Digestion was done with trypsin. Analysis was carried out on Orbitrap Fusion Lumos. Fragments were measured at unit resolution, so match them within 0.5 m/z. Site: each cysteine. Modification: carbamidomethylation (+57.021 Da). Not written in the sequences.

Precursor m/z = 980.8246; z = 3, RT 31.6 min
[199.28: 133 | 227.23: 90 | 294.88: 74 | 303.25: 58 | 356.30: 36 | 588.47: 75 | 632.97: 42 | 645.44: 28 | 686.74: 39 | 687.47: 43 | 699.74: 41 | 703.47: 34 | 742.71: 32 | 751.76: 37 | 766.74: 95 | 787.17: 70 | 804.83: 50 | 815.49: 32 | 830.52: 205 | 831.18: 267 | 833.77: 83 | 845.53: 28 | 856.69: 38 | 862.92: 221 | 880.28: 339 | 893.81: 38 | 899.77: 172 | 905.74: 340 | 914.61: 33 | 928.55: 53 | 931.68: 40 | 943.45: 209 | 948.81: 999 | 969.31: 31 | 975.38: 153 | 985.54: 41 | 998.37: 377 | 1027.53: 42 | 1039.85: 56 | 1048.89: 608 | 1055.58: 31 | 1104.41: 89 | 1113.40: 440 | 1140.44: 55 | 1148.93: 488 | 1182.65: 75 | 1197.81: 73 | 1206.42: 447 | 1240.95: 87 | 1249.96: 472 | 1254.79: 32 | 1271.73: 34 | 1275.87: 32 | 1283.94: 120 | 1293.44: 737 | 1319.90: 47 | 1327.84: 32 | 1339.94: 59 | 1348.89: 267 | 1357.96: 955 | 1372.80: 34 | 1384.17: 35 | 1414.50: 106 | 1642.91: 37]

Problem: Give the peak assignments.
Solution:
y2 303.25
y4 588.47
y4++ 294.88
y5 703.47
y11 1271.73
y12 1372.80
y14++ 787.17
y15++ 830.52
y17++ 948.81
y18++ 998.37
y19++ 1048.89
y20++ 1113.40
y21++ 1148.93
y22++ 1206.42
y23++ 1249.96
y23+++ 833.77
y24++ 1293.44
y24+++ 862.92
y25++ 1357.96
y25+++ 905.74
y26++ 1414.50
y26+++ 943.45
b2 227.23
b3 356.30
b6 645.44
b8 845.53
b11 1182.65
b25++ 1319.90
y6-NH3 815.49
y8-NH3 985.54
y25-H2O++ 1348.89
b9-H2O 928.55
b10-H2O 1027.53
a2 199.28
y16++ or b25+++ 880.28
y25-H2O+++ or y25-NH3+++ 899.77
y20-H2O++ or y20-NH3++ 1104.41
y23-H2O++ or y23-NH3++ 1240.95

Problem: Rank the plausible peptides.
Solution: LLESSDAETVHVSAETGLVAVEDREQR, probability 99%

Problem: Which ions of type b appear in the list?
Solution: b2, b3, b6, b8, b11 and b25.

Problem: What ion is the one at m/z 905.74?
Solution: The m/z 905.74 peak is y25+++, meaning the last 25 residues (ESSDAETVHVSAETGLVAVEDREQR), charge 3+.

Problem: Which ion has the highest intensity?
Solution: The ion y17++ accounts for m/z 948.81: the last 17 residues (HVSAETGLVAVEDREQR), charge 2+.

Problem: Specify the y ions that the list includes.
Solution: y2, y4, y5, y11, y12, y14, y15, y17, y18, y19, y20, y21, y22, y23, y24, y25 and y26.